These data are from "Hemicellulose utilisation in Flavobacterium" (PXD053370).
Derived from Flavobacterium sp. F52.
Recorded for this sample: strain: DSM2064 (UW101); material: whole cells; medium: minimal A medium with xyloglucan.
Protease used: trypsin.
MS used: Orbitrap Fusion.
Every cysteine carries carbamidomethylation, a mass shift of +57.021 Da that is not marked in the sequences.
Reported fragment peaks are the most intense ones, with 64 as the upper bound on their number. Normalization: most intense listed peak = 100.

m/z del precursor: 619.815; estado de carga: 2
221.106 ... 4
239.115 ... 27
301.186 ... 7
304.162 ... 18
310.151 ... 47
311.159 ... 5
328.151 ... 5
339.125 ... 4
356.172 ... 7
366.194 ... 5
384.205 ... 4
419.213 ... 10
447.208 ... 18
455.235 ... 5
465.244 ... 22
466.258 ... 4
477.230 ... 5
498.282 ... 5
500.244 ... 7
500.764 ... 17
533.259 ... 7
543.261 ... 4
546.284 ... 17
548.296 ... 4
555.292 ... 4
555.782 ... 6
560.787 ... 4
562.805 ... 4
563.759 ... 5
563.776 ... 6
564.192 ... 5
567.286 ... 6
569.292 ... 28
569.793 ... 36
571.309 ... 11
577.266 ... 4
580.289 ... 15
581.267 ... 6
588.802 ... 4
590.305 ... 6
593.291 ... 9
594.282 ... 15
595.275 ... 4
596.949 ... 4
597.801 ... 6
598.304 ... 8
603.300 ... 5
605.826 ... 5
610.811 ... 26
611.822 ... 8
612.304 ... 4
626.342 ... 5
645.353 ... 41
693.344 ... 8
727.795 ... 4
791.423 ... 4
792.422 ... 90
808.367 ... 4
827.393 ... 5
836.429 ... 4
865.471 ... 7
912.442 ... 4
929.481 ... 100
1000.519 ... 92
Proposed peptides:
1. THAHFVLEER (prob. 0.99)
Elemental formula: C55H83N17O16
Calculated monoisotopic mass: 1237.6204 Da
Backbone bonds with an ion: 7 of 9
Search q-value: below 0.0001
Observed mass: 1237.615 Da
Residues the ladder does not order: L7-E8, E9-R10
Peak assignments: b2-H2O (221.106), b2 (239.115), y2 (304.162), b3 (310.151), AHF internal (356.172), HFV internal (384.205), a4 (419.213), b4 (447.208), y7++ (465.244), y8++ (500.764), y4 (546.284), y9-NH3++ (560.787), y9++ (569.292), y9++ isotope (569.793), b5 (594.282), parent-H2O++ (610.811), y5 (645.353), b6 (693.344), y6 (792.422), y7-NH3 (912.442), y7 (929.481), y8 (1000.519)